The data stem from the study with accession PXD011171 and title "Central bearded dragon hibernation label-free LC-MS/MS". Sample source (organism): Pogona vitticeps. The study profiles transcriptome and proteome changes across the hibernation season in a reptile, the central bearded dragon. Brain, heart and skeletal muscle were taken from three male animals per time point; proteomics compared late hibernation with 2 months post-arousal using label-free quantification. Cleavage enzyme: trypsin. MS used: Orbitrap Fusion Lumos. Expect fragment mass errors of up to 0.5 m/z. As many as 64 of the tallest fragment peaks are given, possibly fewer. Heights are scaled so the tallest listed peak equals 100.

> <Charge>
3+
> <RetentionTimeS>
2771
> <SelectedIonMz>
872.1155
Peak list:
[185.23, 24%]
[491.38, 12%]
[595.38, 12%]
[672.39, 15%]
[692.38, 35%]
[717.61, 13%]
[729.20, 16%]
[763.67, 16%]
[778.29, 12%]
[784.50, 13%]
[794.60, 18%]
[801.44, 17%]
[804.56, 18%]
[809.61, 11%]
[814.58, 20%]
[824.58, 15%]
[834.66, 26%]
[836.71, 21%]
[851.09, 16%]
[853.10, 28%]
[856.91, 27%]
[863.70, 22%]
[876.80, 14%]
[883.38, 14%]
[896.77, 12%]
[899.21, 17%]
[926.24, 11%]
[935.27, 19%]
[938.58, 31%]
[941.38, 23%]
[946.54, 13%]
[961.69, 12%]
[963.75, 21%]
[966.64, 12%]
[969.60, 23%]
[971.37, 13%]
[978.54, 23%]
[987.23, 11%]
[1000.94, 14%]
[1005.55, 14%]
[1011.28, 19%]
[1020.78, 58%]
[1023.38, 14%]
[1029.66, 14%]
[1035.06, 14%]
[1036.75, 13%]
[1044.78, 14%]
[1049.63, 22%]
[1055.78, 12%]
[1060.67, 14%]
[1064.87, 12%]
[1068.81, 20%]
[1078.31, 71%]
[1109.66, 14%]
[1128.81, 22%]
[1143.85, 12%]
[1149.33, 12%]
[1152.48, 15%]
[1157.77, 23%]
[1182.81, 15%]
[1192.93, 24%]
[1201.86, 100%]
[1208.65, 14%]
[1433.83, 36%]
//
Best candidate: VISC(cam)DGGGGALGHPKVYINLDKDTK [high]
Formula: C113H184N32O37S; Monoisotopic mass: 2613.3221 Da; Precursor mass error: +1.0 ppm; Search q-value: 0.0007; From protein: NADH dehydrogenase [ubiquinone] iron-sulfur protein 6, mitochondrial (NDUFS6, A0A6J0TWA4); Protein's organism: Pogona vitticeps; Order taken from the database: V1-I2, S3-C4, G9-L11, G12-H13, P14-K15, I18-D21, K22-K25
Assigned peaks: 185.23 (a2+); 491.38 (y4+); 717.61 (y12++); 814.58 (y14++); 935.27 (y17++); 946.54 (y8+); 963.75 (y18++); 1020.78 (y20++); 1078.31 (y21++); 1109.66 (y9+); 1201.86 (y23++); 1208.65 (y10+); 1433.83 (y12+)